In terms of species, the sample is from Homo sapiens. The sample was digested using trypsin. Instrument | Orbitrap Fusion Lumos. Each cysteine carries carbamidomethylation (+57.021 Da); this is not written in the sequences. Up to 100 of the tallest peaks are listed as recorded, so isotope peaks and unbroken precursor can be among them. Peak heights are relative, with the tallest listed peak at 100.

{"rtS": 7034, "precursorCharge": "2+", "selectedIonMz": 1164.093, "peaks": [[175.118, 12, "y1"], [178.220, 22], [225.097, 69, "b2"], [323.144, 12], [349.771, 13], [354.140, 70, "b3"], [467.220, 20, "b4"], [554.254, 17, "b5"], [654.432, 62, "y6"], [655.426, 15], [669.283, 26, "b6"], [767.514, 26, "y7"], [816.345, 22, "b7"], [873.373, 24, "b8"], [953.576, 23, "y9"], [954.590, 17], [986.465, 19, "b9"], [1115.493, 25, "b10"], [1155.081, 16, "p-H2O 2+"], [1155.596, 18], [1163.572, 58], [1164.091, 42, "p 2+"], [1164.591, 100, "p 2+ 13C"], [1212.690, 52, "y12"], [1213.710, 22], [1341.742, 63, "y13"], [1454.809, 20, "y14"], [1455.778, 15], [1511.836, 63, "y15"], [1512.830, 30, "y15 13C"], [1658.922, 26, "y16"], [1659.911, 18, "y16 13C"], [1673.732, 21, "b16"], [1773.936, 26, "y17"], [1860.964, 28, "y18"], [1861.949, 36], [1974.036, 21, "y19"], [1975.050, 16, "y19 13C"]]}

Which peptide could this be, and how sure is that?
{"SHELSDFGLESTAGEIPVVAIR": 0.99}